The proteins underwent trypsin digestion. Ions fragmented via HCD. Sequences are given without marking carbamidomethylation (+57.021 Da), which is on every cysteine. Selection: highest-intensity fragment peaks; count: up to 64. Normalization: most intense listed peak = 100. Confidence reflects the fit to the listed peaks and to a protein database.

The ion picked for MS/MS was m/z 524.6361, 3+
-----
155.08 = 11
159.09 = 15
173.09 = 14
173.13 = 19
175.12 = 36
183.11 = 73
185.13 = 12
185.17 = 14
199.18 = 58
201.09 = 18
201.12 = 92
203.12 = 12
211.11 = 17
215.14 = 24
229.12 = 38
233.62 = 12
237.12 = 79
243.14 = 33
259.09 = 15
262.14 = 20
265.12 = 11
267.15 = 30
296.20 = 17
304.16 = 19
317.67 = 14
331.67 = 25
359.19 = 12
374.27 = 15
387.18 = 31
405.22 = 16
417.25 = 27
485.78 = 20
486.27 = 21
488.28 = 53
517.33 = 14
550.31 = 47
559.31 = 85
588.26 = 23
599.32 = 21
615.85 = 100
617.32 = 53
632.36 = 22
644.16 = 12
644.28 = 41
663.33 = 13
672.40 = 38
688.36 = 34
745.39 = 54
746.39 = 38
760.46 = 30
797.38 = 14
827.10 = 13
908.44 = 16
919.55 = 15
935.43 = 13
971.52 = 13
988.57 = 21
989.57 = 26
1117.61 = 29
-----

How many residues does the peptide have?
It has 13 residues.

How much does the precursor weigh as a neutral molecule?
That works out to 1570.886 Da: (m/z − 1.00728) × 3.

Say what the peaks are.
374.27 y3
632.36 y5
760.46 y6
988.57 y8
1117.61 y9
559.31 y9^2
615.85 y10^2
672.40 y11^2
229.12 b2
485.78 y8-18^2
550.31 y9-18^2
211.11 b2-18
201.12 a2
989.57 y8 M+1

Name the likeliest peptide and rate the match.
EVIIEEVKEEVKK (0.99)

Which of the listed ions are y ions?
y3, y5, y6, y8, y9, y10 and y11.

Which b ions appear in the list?
b2.